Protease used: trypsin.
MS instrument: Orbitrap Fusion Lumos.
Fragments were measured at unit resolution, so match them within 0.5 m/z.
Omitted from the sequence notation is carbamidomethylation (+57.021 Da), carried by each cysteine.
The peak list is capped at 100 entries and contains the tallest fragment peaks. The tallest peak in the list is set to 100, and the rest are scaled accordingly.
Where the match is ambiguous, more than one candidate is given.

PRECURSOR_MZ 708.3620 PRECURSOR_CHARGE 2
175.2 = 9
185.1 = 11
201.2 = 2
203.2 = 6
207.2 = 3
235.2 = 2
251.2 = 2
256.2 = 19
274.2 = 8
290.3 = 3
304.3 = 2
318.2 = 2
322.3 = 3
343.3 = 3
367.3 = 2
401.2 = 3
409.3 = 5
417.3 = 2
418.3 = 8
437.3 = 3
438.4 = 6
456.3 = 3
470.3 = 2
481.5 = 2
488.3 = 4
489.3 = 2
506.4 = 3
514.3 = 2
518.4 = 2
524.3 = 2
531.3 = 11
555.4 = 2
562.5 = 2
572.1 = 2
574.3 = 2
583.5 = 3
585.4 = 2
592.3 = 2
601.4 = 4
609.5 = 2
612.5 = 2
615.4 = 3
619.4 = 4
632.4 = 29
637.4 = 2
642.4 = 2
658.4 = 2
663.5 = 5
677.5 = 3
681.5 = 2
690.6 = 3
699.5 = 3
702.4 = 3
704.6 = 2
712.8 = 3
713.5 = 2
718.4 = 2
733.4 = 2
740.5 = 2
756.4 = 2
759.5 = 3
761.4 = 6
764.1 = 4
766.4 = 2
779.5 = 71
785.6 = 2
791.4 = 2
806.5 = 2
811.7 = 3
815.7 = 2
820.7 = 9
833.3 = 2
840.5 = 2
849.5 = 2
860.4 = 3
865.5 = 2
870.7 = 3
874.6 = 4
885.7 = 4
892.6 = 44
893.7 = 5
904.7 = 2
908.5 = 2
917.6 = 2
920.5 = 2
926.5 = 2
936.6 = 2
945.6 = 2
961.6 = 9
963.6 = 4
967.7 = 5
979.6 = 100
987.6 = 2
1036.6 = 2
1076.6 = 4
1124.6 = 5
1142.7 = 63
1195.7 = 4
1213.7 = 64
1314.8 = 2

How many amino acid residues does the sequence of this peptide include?
12 residues long.

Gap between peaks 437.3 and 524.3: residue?
With a residue mass of 87.0, serine (S) matches the gap of 87.0.

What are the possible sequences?
TTAYSLFTLQDR 0.99

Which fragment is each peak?
290.3 [y2 +DR] | 418.3 [y3 +Q] | 531.3 [y4 +L] | 632.4 [y5 +T] | 779.5 [y6 +F] | 892.6 [y7 +L] | 979.6 [y8 +S] | 1142.7 [y9 +Y] | 1213.7 [y10 +A] | 1314.8 [y11 +T] | 203.2 [b2 +TT] | 274.2 [b3 +A] | 437.3 [b4 +Y] | 524.3 [b5 +S] | 637.4 [b6 +L] | 401.2 [y3-NH3] | 514.3 [y4-NH3] | 615.4 [y5-NH3] | 761.4 [y6-H2O] | 874.6 [y7-H2O] | 961.6 [y8-H2O] | 1124.6 [y9-H2O] | 1195.7 [y10-H2O] | 185.1 [b2-H2O] | 256.2 [b3-H2O] | 506.4 [b5-H2O] | 619.4 [b6-H2O] | 409.3 [a4] | 175.2 [y1 or a2] | 699.5 [prec-H2O^2] | 893.7 [y7 isotope]